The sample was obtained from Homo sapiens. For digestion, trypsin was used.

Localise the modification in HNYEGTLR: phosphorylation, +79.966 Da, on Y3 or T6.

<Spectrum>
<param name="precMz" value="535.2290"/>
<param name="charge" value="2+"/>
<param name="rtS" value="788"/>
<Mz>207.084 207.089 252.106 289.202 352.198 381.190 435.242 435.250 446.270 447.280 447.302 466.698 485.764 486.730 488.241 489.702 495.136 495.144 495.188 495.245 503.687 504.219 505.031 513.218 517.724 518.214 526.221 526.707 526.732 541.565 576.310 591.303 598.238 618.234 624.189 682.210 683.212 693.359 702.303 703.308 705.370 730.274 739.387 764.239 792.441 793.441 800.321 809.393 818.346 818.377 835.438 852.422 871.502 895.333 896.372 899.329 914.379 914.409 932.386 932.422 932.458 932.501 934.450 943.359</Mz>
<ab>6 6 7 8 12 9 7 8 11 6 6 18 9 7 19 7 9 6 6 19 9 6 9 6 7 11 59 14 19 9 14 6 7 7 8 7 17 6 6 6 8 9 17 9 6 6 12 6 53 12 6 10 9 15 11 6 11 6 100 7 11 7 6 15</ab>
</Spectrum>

Looking at y4 at 446.270, b3 at 495.136 and b4 at 624.189, the match is with Y3, not with T6. Modification site Y3, peptide HNY[Phospho]EGTLR.

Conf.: 98%
Peaks accounted for: 252.11 b2, 446.27 y4, 466.70 y7²⁺, 495.14 b3, 526.22 p-H2O²⁺, 526.71 p-NH3²⁺, 624.19 b4, 764.24 b6-H2O, 800.32 y6-H2O, 818.35 y6, 895.33 b7, 914.38 y7-H2O, 932.39 y7